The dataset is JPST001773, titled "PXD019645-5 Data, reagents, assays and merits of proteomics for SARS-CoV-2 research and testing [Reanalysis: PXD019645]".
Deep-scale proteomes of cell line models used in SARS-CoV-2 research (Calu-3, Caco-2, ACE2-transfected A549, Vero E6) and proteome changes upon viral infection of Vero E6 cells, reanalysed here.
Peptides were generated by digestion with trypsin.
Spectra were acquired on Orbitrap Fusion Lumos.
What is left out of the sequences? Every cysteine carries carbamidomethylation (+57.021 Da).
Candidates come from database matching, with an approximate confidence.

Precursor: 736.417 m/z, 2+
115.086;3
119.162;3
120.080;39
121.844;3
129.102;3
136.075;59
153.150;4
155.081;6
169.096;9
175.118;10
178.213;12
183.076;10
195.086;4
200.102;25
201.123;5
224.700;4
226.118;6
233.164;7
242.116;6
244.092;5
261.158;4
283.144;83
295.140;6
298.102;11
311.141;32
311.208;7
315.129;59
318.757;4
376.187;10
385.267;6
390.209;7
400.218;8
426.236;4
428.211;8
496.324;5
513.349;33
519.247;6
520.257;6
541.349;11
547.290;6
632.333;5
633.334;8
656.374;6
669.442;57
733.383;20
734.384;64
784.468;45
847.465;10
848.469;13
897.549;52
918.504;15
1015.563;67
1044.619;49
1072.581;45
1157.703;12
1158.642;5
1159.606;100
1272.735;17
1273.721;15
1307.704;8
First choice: AQDLFLDGVPLRK - confident, 99%
Calculated monoisotopic mass: 1470.8195 Da | Explained intensity: 39% | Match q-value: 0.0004 | Measured neutral mass: 1470.819 Da | Residues whose order the peaks leave open: A1-Q2, G8-V9, P10-K13
Annotation: 315.13 is b3, 669.44 is y6, 897.55 is y8, 1044.62 is y9, 784.47 is y7, 120.08 is immonium F, 513.35 is y4, 200.10 is b2, 1272.74 is y11, 1157.70 is y10, 298.10 is b3-NH3, 183.08 is b2-NH3, 376.19 is internal DLF, 428.21 is b4, 1307.70 is b12-H2O, 400.22 is a4, 496.32 is y4-NH3, 129.10 is y1-H2O
Likely also present: YFSGPAITLENTR, charge 2, m/z 734.88; its peaks: 175.12 is y1, 311.14 is b2, 390.21 is y3, 519.25 is y4, 632.33 is y5, 733.38 is y6